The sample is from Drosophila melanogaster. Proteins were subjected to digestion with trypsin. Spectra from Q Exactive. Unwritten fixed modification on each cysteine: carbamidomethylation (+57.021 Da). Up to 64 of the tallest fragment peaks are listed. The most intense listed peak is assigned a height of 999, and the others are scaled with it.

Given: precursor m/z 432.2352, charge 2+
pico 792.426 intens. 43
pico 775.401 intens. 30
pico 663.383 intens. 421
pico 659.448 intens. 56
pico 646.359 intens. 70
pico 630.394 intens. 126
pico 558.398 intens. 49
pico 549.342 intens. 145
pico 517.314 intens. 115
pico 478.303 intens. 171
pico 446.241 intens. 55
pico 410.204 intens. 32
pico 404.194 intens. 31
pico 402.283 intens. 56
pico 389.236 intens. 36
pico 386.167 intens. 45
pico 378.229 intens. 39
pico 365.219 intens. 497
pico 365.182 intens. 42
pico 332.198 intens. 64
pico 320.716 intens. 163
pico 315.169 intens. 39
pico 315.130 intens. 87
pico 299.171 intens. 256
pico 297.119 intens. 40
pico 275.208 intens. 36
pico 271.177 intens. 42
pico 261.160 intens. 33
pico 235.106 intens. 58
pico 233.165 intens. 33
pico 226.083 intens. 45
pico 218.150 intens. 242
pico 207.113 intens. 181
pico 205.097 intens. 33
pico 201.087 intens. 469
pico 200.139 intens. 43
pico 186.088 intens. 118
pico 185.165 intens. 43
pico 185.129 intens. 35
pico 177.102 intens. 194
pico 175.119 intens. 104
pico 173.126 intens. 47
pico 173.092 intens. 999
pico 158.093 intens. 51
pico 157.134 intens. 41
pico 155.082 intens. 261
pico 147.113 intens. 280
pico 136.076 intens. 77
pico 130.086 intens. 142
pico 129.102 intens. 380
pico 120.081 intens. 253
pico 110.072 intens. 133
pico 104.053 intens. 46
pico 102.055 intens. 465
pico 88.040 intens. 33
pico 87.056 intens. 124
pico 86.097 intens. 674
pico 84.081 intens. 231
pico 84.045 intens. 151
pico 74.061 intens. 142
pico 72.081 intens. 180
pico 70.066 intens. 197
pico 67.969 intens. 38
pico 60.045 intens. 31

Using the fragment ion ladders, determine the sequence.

Precursor record: m/z 432.2352 | charge 2+ | neutral mass 862.456 Da.

Stepping through the y ions from the C-terminus, beginning from water plus a proton (19.018):
y1 147.113: +128.095 = K
y2 218.150: +71.037 = A
y3 365.219: +147.069 = F
y4 478.303: +113.084 = L/I
y5 549.342: +71.039 = A
y6 663.383: +114.041 = N
y7 792.426: +129.043 = E
What remains between the final y ion and the whole peptide (MH+)? 71.04 = A

b series, read from the N-terminus, starting from a proton (1.007):
b2 201.087: +200.080 = a gap, perhaps A + E
b3 315.130: +114.043 = N
b4 386.167: +71.037 = A

For the matched peptide, AENAIFAK, the calculated mass is 862.455 Da. These steps cannot tell L from I.

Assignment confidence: high, 99%
What each peak is: 147.113 (y1); 218.150 (y2); 365.219 (y3); 478.303 (y4); 549.342 (y5); 663.383 (y6); 332.198 (y6++); 792.426 (y7); 201.087 (b2); 315.130 (b3); 386.167 (b4); 129.102 (y1-H2O); 130.086 (y1-NH3); 200.139 (y2-H2O); 646.359 (y6-NH3); 775.401 (y7-NH3); 297.119 (b3-H2O); 173.092 (a2); 157.134 (internal-AI-CO); 158.093 (internal-NA-CO); 185.129 (internal-AI); 186.088 (internal-NA); 233.165 (internal-IF-CO); 261.160 (internal-IF); 299.171 (internal-NAI); 446.241 (internal-NAIF); 84.045 (immonium E-H2O); 84.081 (immonium K-NH3); 86.097 (immonium L/I); 87.056 (immonium N); 102.055 (immonium E); 120.081 (immonium F)